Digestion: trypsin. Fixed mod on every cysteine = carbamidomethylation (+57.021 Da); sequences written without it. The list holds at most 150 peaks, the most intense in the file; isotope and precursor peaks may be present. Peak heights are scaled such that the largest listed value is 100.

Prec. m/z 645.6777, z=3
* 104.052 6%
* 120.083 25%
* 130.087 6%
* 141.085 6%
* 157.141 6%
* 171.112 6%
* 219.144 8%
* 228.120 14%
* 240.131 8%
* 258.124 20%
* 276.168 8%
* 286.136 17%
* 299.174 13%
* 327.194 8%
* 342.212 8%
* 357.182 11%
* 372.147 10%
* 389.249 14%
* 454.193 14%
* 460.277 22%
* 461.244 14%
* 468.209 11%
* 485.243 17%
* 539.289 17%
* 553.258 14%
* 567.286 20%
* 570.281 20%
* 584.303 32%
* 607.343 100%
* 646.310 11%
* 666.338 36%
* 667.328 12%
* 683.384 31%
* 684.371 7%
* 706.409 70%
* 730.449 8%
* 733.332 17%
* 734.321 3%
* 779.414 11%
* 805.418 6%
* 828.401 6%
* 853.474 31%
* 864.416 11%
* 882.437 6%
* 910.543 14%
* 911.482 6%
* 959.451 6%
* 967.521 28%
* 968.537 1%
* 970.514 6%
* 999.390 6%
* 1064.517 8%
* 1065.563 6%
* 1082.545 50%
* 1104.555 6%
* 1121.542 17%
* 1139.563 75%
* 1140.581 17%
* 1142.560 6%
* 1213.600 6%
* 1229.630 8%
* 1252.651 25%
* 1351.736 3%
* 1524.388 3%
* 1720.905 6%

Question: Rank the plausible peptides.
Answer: LNAGEVVIGDGGFVFALEK (near certain)

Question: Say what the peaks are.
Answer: y4 (460.277), y5 +F (607.343), y6 +V (706.409), y9 +GGF (967.521), y11 +GD (1139.563), y11²⁺ (570.281), y12 +I (1252.651), y13 +V (1351.736), y18²⁺ (911.482), b3 +LNA (299.174), b5 +GE (485.243), b6 +V (584.303), b7 +V (683.384), b9 +IG (853.474), b12 +DGG (1082.545), b13 +F (1229.630), y1-NH3 (130.087), y11-H2O (1121.542), b5-NH3 (468.209), b6-NH3 (567.286), b7-NH3 (666.338), b8-NH3 (779.414), b12-H2O (1064.517), IG internal (171.112), imm F (120.083)